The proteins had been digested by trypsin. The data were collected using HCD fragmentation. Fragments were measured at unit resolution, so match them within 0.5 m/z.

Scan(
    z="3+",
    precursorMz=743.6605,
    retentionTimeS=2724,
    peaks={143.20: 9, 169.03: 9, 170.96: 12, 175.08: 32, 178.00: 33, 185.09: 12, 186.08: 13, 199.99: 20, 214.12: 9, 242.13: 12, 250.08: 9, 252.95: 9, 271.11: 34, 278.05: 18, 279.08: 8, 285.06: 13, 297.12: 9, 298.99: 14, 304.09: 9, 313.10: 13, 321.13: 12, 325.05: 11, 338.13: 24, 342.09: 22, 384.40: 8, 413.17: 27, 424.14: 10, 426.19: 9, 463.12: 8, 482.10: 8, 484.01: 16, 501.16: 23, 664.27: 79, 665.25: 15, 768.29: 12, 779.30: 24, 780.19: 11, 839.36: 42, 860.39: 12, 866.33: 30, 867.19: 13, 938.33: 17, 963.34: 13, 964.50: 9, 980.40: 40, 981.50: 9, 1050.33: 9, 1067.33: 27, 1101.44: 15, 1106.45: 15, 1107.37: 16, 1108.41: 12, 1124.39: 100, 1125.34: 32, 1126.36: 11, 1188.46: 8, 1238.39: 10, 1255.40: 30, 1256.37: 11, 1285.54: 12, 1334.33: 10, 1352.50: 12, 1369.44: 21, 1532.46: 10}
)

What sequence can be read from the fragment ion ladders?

For the precursor at m/z 743.6605 in charge state 3+, the neutral mass is 2227.960 Da.

y ladder, starting at 19.018 for water plus a proton, read from the C-terminus:
y1 175.08: +156.06 = R
y2 338.13: +163.05 = Y
y3 501.16: +163.03 = Y
y4 664.27: +163.11 = Y
y5 779.30: +115.03 = D
y6 866.33: +87.03 = S
y7 980.40: +114.07 = N
y8 1067.33: +86.93 = S
y9 1124.39: +57.06 = G
y10 1255.40: +131.01 = M
y11 1369.44: +114.04 = N
y12 1532.46: +163.02 = Y
Going from the last y ion to the whole peptide (MH+): 696.51 = an open gap

From the N-terminus, the b series, with one proton (1.007) as its origin:
b? 271.11: +270.10 = a gap, perhaps N + R
b? 342.09: +70.98 = A
b? 413.17: +71.08 = A
b? 860.39: +447.22 = an open gap

Between the cleavages of b 413.17 and y 1532.46, by the precursor mass: 284.34 = a gap, perhaps F + H, or H + M(+15.99), or K/Q + R

Partial sequence: <270.10>AA<284.34>YNMGSNSDYYYR.

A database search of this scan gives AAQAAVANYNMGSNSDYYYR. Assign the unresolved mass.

270.10 Da is AAQ, whose residues add up to 270.133.
284.34 Da is VAN, whose residues add up to 284.148.
Its calculated mass is 2227.959 Da, and the precursor gives 2227.960.

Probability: 0.99
Interpreted peaks:
mz,ion
175.08,y1
271.11,b3
321.13,y2-NH3
325.05,b4-NH3
338.13,y2
342.09,b4
413.17,b5
501.16,y3
664.27,y4
665.25,y4 isotope
779.30,y5
780.19,y5 isotope
860.39,b9
866.33,y6
867.19,y6 isotope
963.34,y7-NH3
964.50,y7-NH3 isotope
980.40,y7
981.50,y7 isotope
1050.33,y8-NH3
1067.33,y8
1106.45,y9-H2O
1107.37,y9-NH3
1108.41,y9-NH3 isotope
1124.39,y9
1125.34,y9 isotope
1238.39,y10-NH3
1255.40,y10
1256.37,y10 isotope
1352.50,y11-NH3
1369.44,y11
1532.46,y12